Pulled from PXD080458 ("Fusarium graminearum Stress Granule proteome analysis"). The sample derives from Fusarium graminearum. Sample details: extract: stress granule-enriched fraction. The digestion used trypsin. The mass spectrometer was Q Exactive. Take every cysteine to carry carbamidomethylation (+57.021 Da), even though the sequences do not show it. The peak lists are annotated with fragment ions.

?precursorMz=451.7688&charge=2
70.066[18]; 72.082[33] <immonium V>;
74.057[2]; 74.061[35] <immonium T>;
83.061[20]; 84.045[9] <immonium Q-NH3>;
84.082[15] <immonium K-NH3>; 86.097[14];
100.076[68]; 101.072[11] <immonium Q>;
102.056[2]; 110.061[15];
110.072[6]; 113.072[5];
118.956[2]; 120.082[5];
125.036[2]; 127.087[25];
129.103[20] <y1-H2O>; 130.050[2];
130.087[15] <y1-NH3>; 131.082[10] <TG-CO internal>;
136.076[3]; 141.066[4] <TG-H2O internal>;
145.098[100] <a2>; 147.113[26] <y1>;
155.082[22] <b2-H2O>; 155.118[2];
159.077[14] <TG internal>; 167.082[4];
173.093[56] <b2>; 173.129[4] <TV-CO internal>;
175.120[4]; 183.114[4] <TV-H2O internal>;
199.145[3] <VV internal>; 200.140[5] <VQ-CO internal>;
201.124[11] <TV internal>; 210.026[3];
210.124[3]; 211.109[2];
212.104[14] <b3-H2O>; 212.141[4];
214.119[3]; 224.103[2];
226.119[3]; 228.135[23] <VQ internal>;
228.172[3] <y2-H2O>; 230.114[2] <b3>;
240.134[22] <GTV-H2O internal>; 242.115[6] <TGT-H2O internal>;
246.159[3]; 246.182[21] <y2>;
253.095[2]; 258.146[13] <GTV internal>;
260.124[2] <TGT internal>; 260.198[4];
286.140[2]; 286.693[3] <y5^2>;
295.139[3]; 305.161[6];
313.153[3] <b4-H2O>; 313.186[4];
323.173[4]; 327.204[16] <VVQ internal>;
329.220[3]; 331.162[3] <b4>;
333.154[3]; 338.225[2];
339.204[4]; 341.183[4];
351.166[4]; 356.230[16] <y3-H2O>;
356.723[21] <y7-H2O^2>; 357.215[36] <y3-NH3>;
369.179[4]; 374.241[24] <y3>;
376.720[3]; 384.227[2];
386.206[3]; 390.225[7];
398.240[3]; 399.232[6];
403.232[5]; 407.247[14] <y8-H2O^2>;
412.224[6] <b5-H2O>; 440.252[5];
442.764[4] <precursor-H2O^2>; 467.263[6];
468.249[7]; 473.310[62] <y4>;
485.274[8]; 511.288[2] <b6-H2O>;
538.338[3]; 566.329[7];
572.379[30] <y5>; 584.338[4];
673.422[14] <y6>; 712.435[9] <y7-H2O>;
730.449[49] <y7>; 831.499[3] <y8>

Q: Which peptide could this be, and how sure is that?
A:
* ATGTVVQVK: 99%

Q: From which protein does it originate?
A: 60S ribosomal protein L21-A (FUG_LOCUS251698, A0A2H3H4E2, Gibberella zeae), residues 121 to 129.

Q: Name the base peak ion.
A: That's a2 at m/z 145.098, in other words the first 2 residues (AT), charge 1+, minus CO.